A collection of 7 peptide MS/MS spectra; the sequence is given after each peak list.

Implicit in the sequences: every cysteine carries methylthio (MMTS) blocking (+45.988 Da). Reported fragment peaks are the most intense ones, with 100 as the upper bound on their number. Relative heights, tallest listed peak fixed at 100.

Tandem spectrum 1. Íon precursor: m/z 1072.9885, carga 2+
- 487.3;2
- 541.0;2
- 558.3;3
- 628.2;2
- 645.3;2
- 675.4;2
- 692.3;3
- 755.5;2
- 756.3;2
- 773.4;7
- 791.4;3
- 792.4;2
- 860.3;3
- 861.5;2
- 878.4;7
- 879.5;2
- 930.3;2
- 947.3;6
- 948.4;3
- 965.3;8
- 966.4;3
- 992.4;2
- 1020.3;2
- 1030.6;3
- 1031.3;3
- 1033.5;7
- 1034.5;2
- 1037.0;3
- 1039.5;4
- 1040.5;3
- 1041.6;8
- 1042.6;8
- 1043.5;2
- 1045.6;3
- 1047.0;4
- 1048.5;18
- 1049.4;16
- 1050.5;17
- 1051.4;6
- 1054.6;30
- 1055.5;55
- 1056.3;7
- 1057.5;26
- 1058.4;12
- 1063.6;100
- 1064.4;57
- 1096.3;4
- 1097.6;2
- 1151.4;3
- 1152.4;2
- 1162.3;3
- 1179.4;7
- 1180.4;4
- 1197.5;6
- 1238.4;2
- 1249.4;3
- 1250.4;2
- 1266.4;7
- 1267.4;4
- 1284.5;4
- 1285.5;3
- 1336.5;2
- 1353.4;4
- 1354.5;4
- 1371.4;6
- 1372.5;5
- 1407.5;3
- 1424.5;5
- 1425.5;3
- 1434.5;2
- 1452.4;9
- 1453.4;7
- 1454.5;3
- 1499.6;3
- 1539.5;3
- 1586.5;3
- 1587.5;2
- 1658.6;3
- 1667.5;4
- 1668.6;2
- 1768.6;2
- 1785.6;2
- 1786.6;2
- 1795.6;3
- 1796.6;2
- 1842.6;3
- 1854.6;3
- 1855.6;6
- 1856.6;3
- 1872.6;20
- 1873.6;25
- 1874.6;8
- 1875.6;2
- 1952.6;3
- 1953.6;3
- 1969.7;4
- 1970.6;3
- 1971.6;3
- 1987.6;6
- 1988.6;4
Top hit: RDSQASQSSTMSSVSQQSSR at M+1 - 0.99
Elemental formula: C80H138N30O37S
Intensity explained: 51%
Organism: Bemisia tabaci
Peak annotations: 1063.6 -> precursor-H2O(2+), 1064.4 -> precursor-NH3(2+), 1873.6 -> y(18) iso1, 1872.6 -> y(18), 1048.5 -> b(10), 1452.4 -> b(14), 965.3 -> y(9), 1453.4 -> b(14) iso1, 878.4 -> y(8), 1371.4 -> y(13), 1197.5 -> y(11), 1424.5 -> a(14), 1372.5 -> y(13) iso1, 1667.5 -> b(16), 1284.5 -> y(12), 1096.3 -> y(10), 1285.5 -> y(12) iso1, 966.4 -> y(9) iso1, 1586.5 -> y(15), 558.3 -> b(5), 1031.3 -> b(10)-NH3, 1249.4 -> b(12)-NH3, 1539.5 -> b(15), 692.3 -> y(6), 1151.4 -> a(11), 1162.3 -> b(11)-NH3, 1795.6 -> b(17), 791.4 -> y(7), 1499.6 -> y(14), 1587.5 -> y(15) iso1, 1020.3 -> a(10), 645.3 -> b(6), 1434.5 -> b(14)-H2O, 879.5 -> y(8) iso1, 541.0 -> b(5)-NH3, 1250.4 -> b(12)-NH3 iso1, 1238.4 -> a(12), 1785.6 -> y(17), 1668.6 -> b(16) iso1, 487.3 -> b(4), 756.3 -> b(7)-NH3, 1786.6 -> y(17) iso1, 1336.5 -> b(13)-NH3, 1796.6 -> b(17) iso1, 628.2 -> b(6)-NH3, 930.3 -> b(9)-NH3

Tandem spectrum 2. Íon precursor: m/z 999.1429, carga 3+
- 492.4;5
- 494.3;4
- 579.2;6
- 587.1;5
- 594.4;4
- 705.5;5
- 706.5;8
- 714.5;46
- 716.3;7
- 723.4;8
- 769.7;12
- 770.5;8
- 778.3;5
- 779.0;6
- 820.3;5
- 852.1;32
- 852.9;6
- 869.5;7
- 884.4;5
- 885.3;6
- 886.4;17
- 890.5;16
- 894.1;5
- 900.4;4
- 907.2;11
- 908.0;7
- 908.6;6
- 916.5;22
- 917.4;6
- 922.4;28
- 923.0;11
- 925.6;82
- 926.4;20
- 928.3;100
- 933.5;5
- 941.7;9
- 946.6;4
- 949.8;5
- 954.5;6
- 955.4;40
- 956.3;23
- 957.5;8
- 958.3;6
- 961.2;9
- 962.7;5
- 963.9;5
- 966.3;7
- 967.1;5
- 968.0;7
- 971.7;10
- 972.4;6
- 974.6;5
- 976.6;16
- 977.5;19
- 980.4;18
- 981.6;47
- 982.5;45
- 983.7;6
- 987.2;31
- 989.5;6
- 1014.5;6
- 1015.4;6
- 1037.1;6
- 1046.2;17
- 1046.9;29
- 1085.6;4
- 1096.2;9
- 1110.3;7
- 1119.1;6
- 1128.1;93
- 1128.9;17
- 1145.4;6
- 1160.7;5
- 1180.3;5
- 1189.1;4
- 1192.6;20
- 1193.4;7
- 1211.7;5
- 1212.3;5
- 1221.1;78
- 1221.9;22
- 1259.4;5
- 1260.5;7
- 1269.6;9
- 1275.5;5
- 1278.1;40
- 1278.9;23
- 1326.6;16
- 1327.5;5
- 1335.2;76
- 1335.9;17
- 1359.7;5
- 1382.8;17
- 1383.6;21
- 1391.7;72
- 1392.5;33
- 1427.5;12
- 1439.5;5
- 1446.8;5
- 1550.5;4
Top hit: IVLNNGEYEIFM[Oxidation]QPASSQAGLHSSNSGK at M+1 - 0.95
Elemental formula: C128H200N36O45S
Intensity explained: 52%
Peak annotations: 928.3 -> y(26)(3+), 1128.1 -> y(21)(2+), 925.6 -> y(18)(2+), 1221.1 -> y(23)(2+), 1335.2 -> y(25)(2+), 1391.7 -> y(26)(2+), 714.5 -> y(15)(2+), 1278.1 -> y(24)(2+), 955.4 -> b(17)(2+), 852.1 -> y(17)(2+), 1046.9 -> y(20)(2+), 916.5 -> y(18)-H2O(2+), 1192.6 -> y(22)(2+), 886.4 -> y(9), 1382.8 -> y(26)-H2O(2+), 890.5 -> y(25)(3+), 1427.5 -> y(15), 961.2 -> y(27)(3+), 723.4 -> b(7)-NH3, 716.3 -> y(7), 579.2 -> y(6), 1014.5 -> b(9)-H2O, 492.4 -> y(5), 1439.5 -> b(12), 1085.6 -> y(11), 594.4 -> b(6)-NH3

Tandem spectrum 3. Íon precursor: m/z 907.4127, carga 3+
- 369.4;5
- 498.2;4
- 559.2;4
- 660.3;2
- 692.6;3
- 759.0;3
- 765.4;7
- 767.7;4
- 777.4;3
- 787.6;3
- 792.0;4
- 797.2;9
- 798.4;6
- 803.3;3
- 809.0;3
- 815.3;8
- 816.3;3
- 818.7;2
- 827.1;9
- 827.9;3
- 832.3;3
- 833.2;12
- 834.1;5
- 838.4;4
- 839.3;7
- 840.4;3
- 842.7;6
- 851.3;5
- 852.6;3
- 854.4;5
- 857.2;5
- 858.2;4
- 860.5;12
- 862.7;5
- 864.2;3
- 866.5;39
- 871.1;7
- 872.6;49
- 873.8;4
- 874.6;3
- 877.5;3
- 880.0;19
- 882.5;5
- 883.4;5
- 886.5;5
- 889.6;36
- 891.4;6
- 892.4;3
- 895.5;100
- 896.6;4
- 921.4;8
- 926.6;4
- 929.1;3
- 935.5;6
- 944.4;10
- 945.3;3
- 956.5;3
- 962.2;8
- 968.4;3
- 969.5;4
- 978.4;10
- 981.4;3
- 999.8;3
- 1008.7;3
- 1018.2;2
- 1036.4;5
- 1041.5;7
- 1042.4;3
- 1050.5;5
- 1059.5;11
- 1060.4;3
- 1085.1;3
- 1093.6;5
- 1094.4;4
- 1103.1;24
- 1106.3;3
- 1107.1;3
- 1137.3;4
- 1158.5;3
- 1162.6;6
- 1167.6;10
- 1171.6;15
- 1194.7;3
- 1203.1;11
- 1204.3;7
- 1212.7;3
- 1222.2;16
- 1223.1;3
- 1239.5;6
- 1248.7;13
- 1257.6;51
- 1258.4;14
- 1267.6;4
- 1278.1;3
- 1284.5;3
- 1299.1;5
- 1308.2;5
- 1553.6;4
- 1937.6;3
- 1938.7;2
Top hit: EGEAESTEEPKPVAETN[Deamidated]GVKEETATS - 0.98
Elemental formula: C111H178N28O51
Mass error: -1.2 ppm
Intensity explained: 43%
Organism: Bemisia tabaci
Peak annotations: 1257.6 -> b(24)(2+), 872.6 -> b(25)(3+), 866.5 -> b(25)-H2O(3+), 1103.1 -> y(21)(2+), 880.0 -> y(17)(2+), 1222.2 -> b(23)(2+), 1171.6 -> b(22)(2+), 1248.7 -> b(24)-H2O(2+), 833.2 -> b(8), 1203.1 -> y(23)(2+), 1059.5 -> y(20)(2+) or b(10), 1167.6 -> y(22)(2+), 978.4 -> b(19)(2+), 944.4 -> y(18)(2+) or b(9)-H2O, 815.3 -> b(8)-H2O or b(23)(3+), 962.2 -> b(9), 921.4 -> y(9), 765.4 -> y(7), 1036.4 -> y(10), 1308.2 -> b(25)(2+), 834.1 -> b(8) iso1, 1137.3 -> y(11), 864.2 -> y(8), 1284.5 -> b(12)

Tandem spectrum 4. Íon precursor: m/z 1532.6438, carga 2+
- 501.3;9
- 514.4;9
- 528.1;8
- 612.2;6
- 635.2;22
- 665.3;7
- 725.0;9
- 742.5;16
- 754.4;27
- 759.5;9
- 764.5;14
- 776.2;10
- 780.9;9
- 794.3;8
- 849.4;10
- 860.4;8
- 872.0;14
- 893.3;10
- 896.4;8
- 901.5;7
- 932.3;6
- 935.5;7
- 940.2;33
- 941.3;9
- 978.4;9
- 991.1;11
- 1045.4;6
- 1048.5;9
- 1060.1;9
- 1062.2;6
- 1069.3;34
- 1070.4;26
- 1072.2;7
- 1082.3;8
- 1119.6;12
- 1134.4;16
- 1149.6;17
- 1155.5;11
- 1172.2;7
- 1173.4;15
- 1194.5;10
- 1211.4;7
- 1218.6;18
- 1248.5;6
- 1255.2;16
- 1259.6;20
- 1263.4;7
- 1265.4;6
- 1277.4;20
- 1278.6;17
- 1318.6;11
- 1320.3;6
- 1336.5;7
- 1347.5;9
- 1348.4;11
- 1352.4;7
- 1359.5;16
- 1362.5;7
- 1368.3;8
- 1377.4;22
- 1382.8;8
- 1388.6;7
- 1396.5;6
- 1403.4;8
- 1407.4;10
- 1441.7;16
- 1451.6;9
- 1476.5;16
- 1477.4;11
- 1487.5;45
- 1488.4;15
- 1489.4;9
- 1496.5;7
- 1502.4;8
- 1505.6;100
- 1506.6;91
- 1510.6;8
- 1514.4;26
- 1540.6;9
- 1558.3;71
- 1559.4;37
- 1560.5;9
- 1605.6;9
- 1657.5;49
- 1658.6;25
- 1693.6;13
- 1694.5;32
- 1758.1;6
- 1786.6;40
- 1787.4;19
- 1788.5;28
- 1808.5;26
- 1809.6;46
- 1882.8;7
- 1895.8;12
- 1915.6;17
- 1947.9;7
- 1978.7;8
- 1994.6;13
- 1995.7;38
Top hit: EDLAALEKDYEEVGMDSVEGEGEGAEEY at M+1 - 0.99
Elemental formula: C128H191N29O56S
Intensity explained: 44%
Peak annotations: 1505.6 -> b(13), 1506.6 -> b(13) iso1, 1558.3 -> y(15), 1657.5 -> y(16), 1487.5 -> b(13)-H2O, 1786.6 -> y(17), 1559.4 -> y(15) iso1, 1069.3 -> y(10), 940.2 -> y(9), 1070.4 -> y(10) iso1, 1658.6 -> y(16) iso1, 1277.4 -> b(11), 1787.4 -> y(17) iso1, 1915.6 -> y(18), 1441.7 -> b(27)(2+), 1488.4 -> b(13)-H2O iso1, 1693.6 -> b(15), 1994.6 -> b(18), 1895.8 -> b(17), 1155.5 -> b(21)(2+), 941.3 -> y(9) iso1, 1388.6 -> b(12)-H2O, 1352.4 -> y(13)-H2O, 1248.5 -> b(23)(2+)

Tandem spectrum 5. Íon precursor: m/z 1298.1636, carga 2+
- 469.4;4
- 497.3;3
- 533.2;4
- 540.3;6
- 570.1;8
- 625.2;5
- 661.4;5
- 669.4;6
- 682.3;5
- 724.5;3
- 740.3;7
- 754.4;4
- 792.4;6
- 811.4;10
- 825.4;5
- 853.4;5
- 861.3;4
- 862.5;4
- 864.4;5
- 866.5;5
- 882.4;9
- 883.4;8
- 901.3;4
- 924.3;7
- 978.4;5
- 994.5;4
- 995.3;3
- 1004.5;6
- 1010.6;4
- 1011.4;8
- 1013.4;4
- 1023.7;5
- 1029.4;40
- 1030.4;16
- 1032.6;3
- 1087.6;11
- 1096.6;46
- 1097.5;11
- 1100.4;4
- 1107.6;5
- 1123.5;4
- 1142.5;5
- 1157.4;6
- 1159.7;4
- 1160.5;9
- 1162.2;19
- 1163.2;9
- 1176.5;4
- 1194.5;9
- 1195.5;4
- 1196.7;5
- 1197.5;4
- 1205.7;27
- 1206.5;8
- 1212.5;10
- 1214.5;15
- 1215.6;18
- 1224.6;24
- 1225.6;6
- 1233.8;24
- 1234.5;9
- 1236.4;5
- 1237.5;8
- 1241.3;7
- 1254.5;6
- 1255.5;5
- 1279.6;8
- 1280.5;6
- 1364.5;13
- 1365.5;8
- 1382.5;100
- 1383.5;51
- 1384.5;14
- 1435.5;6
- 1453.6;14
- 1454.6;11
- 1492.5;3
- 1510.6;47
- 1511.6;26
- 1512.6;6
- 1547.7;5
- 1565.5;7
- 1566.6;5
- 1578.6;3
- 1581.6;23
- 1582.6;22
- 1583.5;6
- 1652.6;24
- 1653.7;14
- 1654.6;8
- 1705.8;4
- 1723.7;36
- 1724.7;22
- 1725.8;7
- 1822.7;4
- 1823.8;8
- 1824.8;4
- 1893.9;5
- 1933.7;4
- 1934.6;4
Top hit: LASMPSGGAVAAAGAPAGGAPAAEKKEEK at M+1 - 0.99
Elemental formula: C110H184N32O38S
Intensity explained: 65%
Organism: Bemisia tabaci
Peak annotations: 1382.5 -> y(14), 1383.5 -> y(14) iso1, 1510.6 -> y(16), 1096.6 -> y(25)(2+), 1029.4 -> y(9), 1723.7 -> y(19), 1205.7 -> y(27)(2+), 1511.6 -> y(16) iso1, 1224.6 -> b(28)(2+), 1652.6 -> y(18), 1581.6 -> y(17), 1582.6 -> y(17) iso1, 1724.7 -> y(19) iso1, 1162.2 -> y(26)(2+), 1030.4 -> y(9) iso1, 1214.5 -> y(12), 1653.7 -> y(18) iso1, 1453.6 -> y(15), 1364.5 -> y(14)-H2O, 1087.6 -> y(25)-H2O(2+), 1454.6 -> y(15) iso1, 1212.5 -> b(15), 1194.5 -> b(15)-H2O, 1011.4 -> y(9)-H2O, 1565.5 -> b(20), 924.3 -> b(11)-H2O, 1004.5 -> y(23)(2+), 1435.5 -> y(15)-H2O, 1157.4 -> y(11), 1893.9 -> y(21), 1547.7 -> b(20)-H2O, 1566.6 -> b(20) iso1, 1100.4 -> y(10), 1123.5 -> b(14)-H2O, 1822.7 -> y(20), 1195.5 -> b(15)-H2O iso1, 1013.4 -> b(12), 861.3 -> y(7), 533.2 -> y(4), 1492.5 -> y(16)-H2O

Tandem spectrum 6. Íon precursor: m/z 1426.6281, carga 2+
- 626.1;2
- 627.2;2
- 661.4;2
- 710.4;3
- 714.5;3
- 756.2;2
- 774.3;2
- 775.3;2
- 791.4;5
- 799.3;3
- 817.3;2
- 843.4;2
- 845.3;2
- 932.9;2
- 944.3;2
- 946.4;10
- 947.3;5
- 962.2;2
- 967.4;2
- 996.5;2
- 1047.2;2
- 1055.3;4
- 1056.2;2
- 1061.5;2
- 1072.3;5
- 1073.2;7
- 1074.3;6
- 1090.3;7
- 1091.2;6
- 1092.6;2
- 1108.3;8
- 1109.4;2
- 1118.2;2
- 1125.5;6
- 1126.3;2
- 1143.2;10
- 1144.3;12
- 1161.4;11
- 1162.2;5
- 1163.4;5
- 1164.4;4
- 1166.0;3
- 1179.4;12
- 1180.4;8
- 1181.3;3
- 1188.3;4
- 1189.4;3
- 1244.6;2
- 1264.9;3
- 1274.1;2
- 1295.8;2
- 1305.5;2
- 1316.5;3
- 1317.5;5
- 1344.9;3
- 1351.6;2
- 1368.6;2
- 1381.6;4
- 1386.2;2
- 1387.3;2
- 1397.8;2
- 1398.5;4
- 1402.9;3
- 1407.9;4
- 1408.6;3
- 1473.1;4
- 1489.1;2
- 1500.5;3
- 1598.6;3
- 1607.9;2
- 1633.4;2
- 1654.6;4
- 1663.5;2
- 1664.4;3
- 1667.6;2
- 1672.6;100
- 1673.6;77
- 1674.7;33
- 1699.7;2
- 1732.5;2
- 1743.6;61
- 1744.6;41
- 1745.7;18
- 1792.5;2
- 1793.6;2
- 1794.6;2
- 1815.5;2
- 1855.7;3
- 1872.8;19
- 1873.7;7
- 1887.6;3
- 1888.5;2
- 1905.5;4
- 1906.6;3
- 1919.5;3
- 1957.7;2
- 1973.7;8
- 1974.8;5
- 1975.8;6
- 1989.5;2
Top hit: NTESTEESTEAPEEEELTMDIEIPK at M+1 - 0.85
Elemental formula: C117H187N27O53S
Intensity explained: 60%
Organism: Bemisia tabaci
Peak annotations: 1672.6 -> y(14), 1673.6 -> y(14) iso1, 1743.6 -> y(15), 1744.6 -> y(15) iso1, 1872.8 -> y(16), 1179.4 -> b(11), 1161.4 -> b(11)-H2O, 946.4 -> y(8), 1973.7 -> y(17), 1180.4 -> b(11) iso1, 1108.3 -> b(10), 1873.7 -> y(16) iso1, 1090.3 -> b(10)-H2O, 1317.5 -> y(11), 947.3 -> y(8) iso1, 1974.8 -> y(17) iso1, 1905.5 -> b(17), 1654.6 -> y(14)-H2O, 1855.7 -> y(16)-NH3, 1906.6 -> b(17) iso1, 1887.6 -> b(17)-H2O, 845.3 -> y(7), 774.3 -> b(7)-NH3, 1888.5 -> b(17)-H2O iso1, 962.2 -> b(9)-NH3, 1109.4 -> b(10) iso1

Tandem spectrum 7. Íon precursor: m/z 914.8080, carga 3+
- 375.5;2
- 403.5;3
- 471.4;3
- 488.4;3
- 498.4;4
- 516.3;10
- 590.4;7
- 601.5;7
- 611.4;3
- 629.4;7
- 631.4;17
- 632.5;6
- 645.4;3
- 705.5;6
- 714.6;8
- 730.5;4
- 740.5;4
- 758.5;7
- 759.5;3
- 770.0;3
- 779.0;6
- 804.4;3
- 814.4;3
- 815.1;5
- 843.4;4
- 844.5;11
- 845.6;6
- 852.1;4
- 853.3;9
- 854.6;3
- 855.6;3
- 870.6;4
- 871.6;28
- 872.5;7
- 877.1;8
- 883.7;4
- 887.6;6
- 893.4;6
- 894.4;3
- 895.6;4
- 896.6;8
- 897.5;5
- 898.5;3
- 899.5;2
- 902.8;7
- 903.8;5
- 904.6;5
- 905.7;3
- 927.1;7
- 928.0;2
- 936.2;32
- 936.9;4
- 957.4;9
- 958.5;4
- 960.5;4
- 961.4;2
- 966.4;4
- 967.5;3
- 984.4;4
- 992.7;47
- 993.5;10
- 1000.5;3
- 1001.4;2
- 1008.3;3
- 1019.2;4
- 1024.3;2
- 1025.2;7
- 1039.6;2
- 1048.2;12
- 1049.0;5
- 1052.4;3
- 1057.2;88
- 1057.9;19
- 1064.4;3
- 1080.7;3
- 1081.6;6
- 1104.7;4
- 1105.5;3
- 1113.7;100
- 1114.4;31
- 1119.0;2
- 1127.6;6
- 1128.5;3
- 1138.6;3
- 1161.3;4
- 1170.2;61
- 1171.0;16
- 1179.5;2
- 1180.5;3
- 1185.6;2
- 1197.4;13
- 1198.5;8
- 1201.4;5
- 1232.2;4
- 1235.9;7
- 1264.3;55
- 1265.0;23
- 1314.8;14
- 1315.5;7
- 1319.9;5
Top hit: ITGMLLEIENAELLHM[Oxidation]LVDNESLK at M+1 - 0.98
Elemental formula: C119H201N29O40S2
Intensity explained: 49%
Organism: Bemisia tabaci
Peak annotations: 1113.7 -> y(19)(2+), 1057.2 -> y(18)(2+), 1170.2 -> y(20)(2+), 1264.3 -> y(22)(2+), 992.7 -> y(17)(2+), 936.2 -> y(16)(2+), 871.6 -> b(8) or y(15)(2+), 1048.2 -> y(18)-H2O(2+), 516.3 -> b(5), 877.1 -> y(23)(3+), 758.5 -> b(7), 590.4 -> y(5), 629.4 -> b(6), 804.4 -> y(7), 759.5 -> b(7) iso1

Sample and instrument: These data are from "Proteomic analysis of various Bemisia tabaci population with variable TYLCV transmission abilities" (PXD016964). The sample under study is from Bemisia tabaci. Conditions of this sample: material: whole adult insects; medium: cotton seedlings. Cleavage enzyme: trypsin. Run on LTQ Orbitrap Velos. Low-resolution MS/MS; allow 0.5 m/z on fragment masses.